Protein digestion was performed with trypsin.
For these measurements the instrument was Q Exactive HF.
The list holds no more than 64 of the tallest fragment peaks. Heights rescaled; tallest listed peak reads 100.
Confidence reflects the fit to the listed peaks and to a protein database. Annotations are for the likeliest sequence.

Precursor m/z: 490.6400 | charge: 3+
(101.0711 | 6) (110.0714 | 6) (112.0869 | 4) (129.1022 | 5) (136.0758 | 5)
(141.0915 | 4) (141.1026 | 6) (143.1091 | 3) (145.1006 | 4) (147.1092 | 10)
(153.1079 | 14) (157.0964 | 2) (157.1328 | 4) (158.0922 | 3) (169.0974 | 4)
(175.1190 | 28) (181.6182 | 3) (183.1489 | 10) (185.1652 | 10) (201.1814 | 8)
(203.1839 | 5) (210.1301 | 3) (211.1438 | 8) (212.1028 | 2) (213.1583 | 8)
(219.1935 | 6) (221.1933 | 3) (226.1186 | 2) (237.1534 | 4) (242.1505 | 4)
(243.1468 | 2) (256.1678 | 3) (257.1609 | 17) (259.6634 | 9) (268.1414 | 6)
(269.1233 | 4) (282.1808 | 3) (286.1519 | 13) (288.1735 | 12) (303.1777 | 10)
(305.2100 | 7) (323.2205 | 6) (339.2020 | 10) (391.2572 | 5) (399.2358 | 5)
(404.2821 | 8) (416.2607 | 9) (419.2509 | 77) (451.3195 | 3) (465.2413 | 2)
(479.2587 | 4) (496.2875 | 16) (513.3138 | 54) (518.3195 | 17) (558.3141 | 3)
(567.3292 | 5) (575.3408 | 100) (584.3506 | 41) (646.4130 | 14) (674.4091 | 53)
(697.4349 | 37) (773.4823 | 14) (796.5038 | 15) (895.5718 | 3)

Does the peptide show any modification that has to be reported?
Yes, this peptide carries an iTRAQ 8-plex tag on the N-terminus.

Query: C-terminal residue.
R (arginine).

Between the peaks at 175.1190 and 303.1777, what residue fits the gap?
The match is glutamine (Q): gap 128.0587, residue mass 128.0586.

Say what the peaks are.
y1 (175.1190); y2 (303.1777); y3 (416.2607); y4 (513.3138); y4++ (257.1609); y5 (584.3506); y6 (697.4349); y7 (796.5038); y8 (895.5718); b1 (419.2509); b2 (518.3195); b3 (575.3408); b4 (674.4091); b5 (773.4823); y1-NH3 (158.0922); y2-NH3 (286.1519); y3-NH3 (399.2358); y4-NH3 (496.2875); y5-NH3 (567.3292); b3-NH3 (558.3141); a1 (391.2572); int VG-CO (129.1022); int AP-CO (141.1026); int VG (157.0964); int AP (169.0974); int PL-CO (183.1489); int VL-CO (185.1652); int PL (211.1438); int VL (213.1583); int LQ (242.1505); int VGV (256.1678); int LAP (282.1808); int PLQ (339.2020); imm(Q) (101.0711); imm(R-NH3) (112.0869); whole tag (305.2100)

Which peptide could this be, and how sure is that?
[+304.2054]-NVGVVLAPLQR, probability 99%

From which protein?
Nicotinamide-nucleotide adenylyltransferase (NMNAT1, A0A452EBK0), residues 264 to 274.

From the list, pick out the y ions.
y1, y2, y3, y4, y5, y6, y7 and y8.